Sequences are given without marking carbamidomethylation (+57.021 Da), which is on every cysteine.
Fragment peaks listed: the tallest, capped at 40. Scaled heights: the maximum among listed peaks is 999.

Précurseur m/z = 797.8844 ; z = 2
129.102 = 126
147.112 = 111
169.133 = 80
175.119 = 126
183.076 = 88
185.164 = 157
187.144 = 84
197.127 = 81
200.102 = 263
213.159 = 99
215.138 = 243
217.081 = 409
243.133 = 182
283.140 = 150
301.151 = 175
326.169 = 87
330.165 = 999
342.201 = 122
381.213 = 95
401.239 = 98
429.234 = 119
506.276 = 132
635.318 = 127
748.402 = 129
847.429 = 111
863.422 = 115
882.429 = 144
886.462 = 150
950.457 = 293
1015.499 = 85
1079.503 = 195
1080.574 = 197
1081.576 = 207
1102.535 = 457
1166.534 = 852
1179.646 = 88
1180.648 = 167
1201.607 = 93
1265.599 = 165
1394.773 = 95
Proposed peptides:
* TDLVSESDIEALM[+15.9949]R (0.99)
Precursor mass error: -0.8 ppm | Intensity explained: 68% | Bonds covered: 10 of 13 | Protein match: CobW C-terminal domain-containing protein (AXG93_620s1220, A0A176VT33) | Position in protein: 295-308 | Taxon: Marchantia polymorpha
Fragment assignments:
175.119  y1
185.164  internal LV-CO
213.159  internal LV
215.138  internal IE-CO
217.081  b2
243.133  internal IE
330.165  b3
401.239  a4
429.234  b4
506.276  y4
635.318  y5
748.402  y6
863.422  y7
886.462  y8-CH4SO
950.457  y8
1015.499  y9-CH4SO
1079.503  y9
1102.535  y10-CH4SO
1166.534  y10
1201.607  y11-CH4SO
1265.599  y11

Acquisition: The sample was obtained from Marchantia polymorpha. Sample details: run type: fraction series; material: thallus with rhizoids; pooled conditions: Tak-1, Tak-2, Mpfer-1, Mpmri-1; extract: strong cation exchange fractionation; fraction: SCX fraction 5. The digestion used trypsin. The measurements used Q Exactive Plus as the mass spectrometer and HCD for fragmentation.